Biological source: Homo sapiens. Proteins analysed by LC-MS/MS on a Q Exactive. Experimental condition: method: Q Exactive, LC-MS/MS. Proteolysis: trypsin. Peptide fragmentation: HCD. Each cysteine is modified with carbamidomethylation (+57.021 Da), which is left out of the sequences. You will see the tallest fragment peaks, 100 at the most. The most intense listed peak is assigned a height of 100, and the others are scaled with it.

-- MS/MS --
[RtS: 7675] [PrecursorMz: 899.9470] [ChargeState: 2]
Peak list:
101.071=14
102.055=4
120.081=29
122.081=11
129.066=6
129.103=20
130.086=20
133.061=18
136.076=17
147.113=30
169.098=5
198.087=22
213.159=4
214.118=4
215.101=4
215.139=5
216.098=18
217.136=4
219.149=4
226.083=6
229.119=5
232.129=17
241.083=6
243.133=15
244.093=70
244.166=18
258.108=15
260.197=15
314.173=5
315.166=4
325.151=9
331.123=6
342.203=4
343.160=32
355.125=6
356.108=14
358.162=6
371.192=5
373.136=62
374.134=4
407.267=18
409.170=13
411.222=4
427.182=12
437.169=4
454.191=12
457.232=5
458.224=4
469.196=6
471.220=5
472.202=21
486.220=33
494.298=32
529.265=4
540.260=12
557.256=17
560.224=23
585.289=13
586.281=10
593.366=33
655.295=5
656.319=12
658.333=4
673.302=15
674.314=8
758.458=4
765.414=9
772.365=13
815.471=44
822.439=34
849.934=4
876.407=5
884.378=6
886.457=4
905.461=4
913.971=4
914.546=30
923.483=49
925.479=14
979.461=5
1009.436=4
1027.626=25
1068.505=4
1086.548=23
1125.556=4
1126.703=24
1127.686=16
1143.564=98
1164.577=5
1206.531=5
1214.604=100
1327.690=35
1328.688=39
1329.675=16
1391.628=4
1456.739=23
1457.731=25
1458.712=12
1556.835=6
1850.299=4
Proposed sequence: VN[Deamidated]QELAGYTGGDVSFIK (confidence 0.90) or VNQ[Deamidated]ELAGYTGGDVSFIK (confidence 0.10)
The fragments leave the site open.
Modifications: deamidation on N2; Calculated monoisotopic mass: 1797.8785 Da; Precursor error: +0.5 ppm; Explained intensity: 67%; Observed mass: 1797.879 Da; Stretches of unproven order: V1-N2, G11-D12
Labelled peaks for the first candidate: y1+ at 147.113, y2+ at 260.197, y3+ at 407.267, y4+ at 494.298, y5+ at 593.366, y7+ at 765.414, y8+ at 822.439, y9+ at 923.483, y10+ at 1086.548, y11+ at 1143.564, y12+ at 1214.604, y13+ at 1327.690, y14+ at 1456.739, b2+ at 215.101, b3+ at 343.160, b4+ at 472.202, b5+ at 585.289, b6+ at 656.319, b8+ at 876.407, b12+ at 1206.531, y1-H2O+ at 129.103, y1-NH3+ at 130.086, y9-H2O+ at 905.461, y11-H2O+ at 1125.556, b3-H2O+ at 325.151, b4-H2O+ at 454.191, a3+ at 315.166, internal-AG at 129.066, internal-TGG-H2O at 198.087, internal-EL-CO at 215.139, internal-TGG at 216.098, internal-EL at 243.133, internal-N[Deamidated]Q at 244.093, internal-QE at 258.108, internal-ELA at 314.173, internal-TGGD at 331.123, internal-N[Deamidated]QE-H2O at 355.125, internal-QEL at 371.192, internal-N[Deamidated]QE at 373.136, internal-N[Deamidated]QEL at 486.220, Q immonium at 101.071, E immonium at 102.055, F immonium at 120.081, Y immonium at 136.076, y13+ iso1 at 1328.688, y14+ iso1 at 1457.731